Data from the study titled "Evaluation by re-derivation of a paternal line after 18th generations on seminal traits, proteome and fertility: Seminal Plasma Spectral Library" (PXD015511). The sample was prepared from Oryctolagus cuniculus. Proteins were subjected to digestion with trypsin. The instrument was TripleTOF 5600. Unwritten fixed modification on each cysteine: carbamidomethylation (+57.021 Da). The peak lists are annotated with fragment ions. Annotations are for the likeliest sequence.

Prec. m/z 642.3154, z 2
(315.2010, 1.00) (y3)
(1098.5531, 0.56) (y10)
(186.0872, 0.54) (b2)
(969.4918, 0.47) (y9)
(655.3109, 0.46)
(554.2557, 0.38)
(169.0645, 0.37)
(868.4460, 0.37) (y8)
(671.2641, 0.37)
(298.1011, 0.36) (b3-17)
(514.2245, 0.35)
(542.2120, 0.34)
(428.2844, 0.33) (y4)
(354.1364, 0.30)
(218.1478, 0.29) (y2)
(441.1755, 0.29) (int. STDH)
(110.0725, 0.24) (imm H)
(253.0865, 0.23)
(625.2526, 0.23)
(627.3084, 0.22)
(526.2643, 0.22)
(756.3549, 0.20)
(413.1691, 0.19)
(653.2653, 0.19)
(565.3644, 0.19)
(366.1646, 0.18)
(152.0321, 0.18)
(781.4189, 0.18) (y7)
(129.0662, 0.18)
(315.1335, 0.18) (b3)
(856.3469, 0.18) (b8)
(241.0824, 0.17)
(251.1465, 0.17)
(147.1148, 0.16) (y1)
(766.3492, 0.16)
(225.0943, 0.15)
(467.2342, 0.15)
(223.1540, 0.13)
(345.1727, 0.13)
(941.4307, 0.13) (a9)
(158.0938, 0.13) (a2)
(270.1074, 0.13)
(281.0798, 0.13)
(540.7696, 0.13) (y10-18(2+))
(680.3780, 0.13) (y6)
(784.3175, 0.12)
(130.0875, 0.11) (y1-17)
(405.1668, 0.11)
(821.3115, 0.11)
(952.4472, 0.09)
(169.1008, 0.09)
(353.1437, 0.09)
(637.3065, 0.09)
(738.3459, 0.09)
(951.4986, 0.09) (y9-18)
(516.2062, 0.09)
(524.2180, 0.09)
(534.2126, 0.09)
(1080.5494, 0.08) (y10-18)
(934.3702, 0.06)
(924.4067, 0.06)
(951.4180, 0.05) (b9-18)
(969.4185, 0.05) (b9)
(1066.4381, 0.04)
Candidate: GQETSTDHLPAK - near certain
Modified residues: none
Formula: C53H86N16O21
Bonds covered: 9 of 11
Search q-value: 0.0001
Observed mass: 1282.616 Da
Order taken from the database: G1-Q2, D7-H8